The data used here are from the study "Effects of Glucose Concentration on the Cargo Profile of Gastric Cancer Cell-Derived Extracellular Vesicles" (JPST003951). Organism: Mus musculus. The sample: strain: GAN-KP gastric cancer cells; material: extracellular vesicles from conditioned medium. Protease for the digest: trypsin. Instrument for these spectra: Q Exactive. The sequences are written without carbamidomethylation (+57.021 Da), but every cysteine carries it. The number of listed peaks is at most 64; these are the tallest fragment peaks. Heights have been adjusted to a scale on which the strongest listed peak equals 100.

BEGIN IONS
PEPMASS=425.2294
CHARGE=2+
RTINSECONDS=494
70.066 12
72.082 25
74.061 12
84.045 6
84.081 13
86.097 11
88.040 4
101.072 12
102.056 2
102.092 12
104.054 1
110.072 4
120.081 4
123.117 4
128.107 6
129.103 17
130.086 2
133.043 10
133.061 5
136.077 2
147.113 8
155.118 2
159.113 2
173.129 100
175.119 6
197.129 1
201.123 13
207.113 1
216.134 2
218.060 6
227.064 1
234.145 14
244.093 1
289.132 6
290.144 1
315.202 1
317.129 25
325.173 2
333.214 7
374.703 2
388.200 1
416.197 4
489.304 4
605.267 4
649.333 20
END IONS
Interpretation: TVCGVVSK
Match confidence: secure, 99%
Chemical formula: C35H64N10O12S; Error: +1.9 ppm; Bond coverage: 6 of 7; Protein: Hexokinase-1 (Hk1, P17710); Position in protein: 877-884; Organism: Mus musculus; Order not shown by the fragments: G4-V5
Ions assigned: 147.113 -> y1+; 234.145 -> y2+; 333.214 -> y3+; 489.304 -> y5+; 649.333 -> y6+; 325.173 -> y6++; 374.703 -> y7++; 201.123 -> b2+; 129.103 -> y1-H2O+; 130.086 -> y1-NH3+; 216.134 -> y2-H2O+; 315.202 -> y3-H2O+; 74.061 -> a1+; 173.129 -> a2+; 218.060 -> int(CG); 317.129 -> int(VCG); 416.197 -> int(VCGV); 72.082 -> Imm-V; 84.081 -> Imm-K-NH3; 133.043 -> Imm-C(cam)